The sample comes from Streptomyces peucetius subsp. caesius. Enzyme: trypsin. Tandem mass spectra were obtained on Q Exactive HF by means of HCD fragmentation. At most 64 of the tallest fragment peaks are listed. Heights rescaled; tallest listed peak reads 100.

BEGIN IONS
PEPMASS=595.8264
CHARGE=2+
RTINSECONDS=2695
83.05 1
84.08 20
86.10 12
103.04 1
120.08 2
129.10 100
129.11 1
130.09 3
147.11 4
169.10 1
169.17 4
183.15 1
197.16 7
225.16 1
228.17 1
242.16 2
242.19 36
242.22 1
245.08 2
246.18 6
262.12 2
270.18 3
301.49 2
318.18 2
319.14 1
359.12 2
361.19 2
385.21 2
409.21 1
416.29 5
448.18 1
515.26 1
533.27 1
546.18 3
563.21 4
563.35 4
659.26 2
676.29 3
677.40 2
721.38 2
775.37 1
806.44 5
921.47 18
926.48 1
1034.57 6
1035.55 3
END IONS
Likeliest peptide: (cam)-VLDENFGIVK (90%)
Modified residues: carbamidomethylation on the N-terminus
Theoretical neutral mass: 1189.6343 Da
Explained intensity: 84%
Cleavages seen: 8 of 9
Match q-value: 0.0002
Measured neutral mass: 1189.638 Da
Annotation:
m/z 84.08: imm. K-NH3
m/z 86.10: imm. L/I
m/z 120.08: imm. F
m/z 129.10: a1
m/z 130.09: y1-NH3
m/z 147.11: y1
m/z 242.19: a2
m/z 245.08: int. DE
m/z 246.18: y2
m/z 262.12: int. NF
m/z 270.18: b2
m/z 318.18: int. FGI
m/z 319.14: int. NFG
m/z 359.12: int. DEN
m/z 385.21: b3
m/z 416.29: y4
m/z 448.18: int. ENFG
m/z 563.35: y5
m/z 677.40: y6
m/z 775.37: b6
m/z 806.44: y7
m/z 921.47: y8
m/z 1034.57: y9